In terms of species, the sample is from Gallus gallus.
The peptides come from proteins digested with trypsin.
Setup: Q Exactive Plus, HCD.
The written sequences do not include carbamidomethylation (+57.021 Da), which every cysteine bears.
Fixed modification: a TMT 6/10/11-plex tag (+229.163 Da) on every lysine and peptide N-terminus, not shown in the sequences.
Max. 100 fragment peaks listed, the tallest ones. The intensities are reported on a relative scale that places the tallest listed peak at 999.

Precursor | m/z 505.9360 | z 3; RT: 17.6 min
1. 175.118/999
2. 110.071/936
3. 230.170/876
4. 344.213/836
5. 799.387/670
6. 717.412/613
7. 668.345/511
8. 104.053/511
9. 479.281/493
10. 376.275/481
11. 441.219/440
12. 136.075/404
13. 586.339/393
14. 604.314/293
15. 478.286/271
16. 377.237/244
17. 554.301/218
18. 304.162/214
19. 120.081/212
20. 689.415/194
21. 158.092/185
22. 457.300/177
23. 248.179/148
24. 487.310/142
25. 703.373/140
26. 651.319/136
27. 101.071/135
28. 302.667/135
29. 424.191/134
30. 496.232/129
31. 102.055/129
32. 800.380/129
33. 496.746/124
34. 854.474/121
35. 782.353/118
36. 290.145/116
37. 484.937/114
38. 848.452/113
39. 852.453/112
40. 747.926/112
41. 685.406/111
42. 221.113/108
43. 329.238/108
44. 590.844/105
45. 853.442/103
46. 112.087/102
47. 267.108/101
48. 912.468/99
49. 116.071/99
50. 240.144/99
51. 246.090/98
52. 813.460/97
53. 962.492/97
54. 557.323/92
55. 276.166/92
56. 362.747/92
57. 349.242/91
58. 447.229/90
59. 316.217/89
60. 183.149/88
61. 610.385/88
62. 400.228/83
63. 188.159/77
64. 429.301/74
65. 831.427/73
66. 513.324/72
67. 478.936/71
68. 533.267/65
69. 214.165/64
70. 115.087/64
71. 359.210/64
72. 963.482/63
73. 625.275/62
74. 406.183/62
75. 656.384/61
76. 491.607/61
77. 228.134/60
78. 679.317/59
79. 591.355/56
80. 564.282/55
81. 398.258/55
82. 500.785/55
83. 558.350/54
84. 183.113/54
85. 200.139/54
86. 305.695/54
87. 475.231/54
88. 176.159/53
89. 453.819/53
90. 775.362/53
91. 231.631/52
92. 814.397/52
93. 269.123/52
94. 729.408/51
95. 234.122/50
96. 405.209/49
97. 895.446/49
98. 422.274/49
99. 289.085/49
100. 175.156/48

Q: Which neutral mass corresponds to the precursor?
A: Using (m/z − 1.00728) × 3, the mass is 1514.786 Da.

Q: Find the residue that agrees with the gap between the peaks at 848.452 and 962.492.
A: The gap equals 114.040 and corresponds to asparagine (N), which has a residue mass of 114.043.

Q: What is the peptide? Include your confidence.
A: NYPIMNIHER (confident)

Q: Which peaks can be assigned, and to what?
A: 175.12 -> y1; 304.16 -> y2; 441.22 -> y3; 221.11 -> y3^2; 554.30 -> y4; 668.35 -> y5; 799.39 -> y6; 912.47 -> y7; 344.21 -> b1; 717.41 -> b4; 848.45 -> b5; 962.49 -> b6; 158.09 -> y1-17; 424.19 -> y3-17; 651.32 -> y5-17; 782.35 -> y6-17; 895.45 -> y7-17; 496.75 -> y8-17^2; 831.43 -> b5-17; 316.22 -> a1; 479.28 -> a2; 689.42 -> a4; 200.14 -> int. NI-28; 228.13 -> int. NI; 246.09 -> int. MN; 267.11 -> int. HE; 496.23 -> int. MNIH; 102.06 -> imm(E); 104.05 -> imm(M); 110.07 -> imm(H); 112.09 -> imm(R-17); 136.08 -> imm(Y); 230.17 -> cleaved tag
Likely interfering peptide: NIEVQVAQETR, 3+, precursor 505.95. Ions: 276.17 -> y2; 405.21 -> y3; 533.27 -> y4; 586.34 -> b3; 685.41 -> b4; 703.37 -> y6; 813.46 -> b5